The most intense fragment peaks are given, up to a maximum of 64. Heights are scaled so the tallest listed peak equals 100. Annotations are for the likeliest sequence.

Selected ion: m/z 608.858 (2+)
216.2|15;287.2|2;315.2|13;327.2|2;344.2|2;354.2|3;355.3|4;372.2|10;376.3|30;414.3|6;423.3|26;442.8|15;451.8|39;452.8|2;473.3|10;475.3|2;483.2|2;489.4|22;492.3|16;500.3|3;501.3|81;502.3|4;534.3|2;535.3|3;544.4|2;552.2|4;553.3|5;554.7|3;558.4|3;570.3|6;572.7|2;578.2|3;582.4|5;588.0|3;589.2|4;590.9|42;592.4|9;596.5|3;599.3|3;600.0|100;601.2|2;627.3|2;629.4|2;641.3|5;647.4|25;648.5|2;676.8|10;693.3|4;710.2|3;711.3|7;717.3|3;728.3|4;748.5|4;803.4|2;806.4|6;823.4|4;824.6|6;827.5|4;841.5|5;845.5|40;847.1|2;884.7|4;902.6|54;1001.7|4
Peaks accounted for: 216.2 b_2, 287.2 a_3, 315.2 b_3, 344.2 a_4, 354.2 b_4-H2O, 355.3 b_4-NH3, 372.2 b_4, 376.3 y_1, 423.3 y_6++, 442.8 y_7-H2O++, 451.8 y_7++, 489.4 y_2, 492.3 y_8-H2O++, 501.3 y_8++, 552.2 b_6-H2O, 553.3 b_6-NH3, 558.4 y_9++, 570.3 b_6, 599.3 a_7, 600.0 precursor-H2O++, 627.3 b_7, 629.4 y_4-H2O, 647.4 y_4, 648.5 y_4 M+1, 711.3 b_8-NH3, 728.3 b_8, 748.5 y_5, 823.4 b_9-H2O, 827.5 y_6-H2O, 841.5 b_9, 845.5 y_6, 884.7 y_7-H2O, 902.6 y_7, 1001.7 y_8
Hits:
1. TNVGPTGTLK[+229.1629] (prob. 99%)
Mods: a TMT 6/10/11-plex tag on K10
Matched intensity: 79%
Bond coverage: 9 of 9
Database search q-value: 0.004
Protein match: T-complex protein 1 subunit zeta 2 (PAPYR_10494, A0ABQ8U8P9)
Location: 23-32
Stretches of unproven order: none

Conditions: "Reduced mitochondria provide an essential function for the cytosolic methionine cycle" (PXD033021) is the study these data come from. Source organism: Paratrimastix pyriformis. Experimental condition: material: cells; tmt channels: differential centrifugation subcellular fractions (LOPIT). The protease used was trypsin. Measured on Orbitrap Fusion (CID). Expect fragment mass errors of up to 0.5 m/z.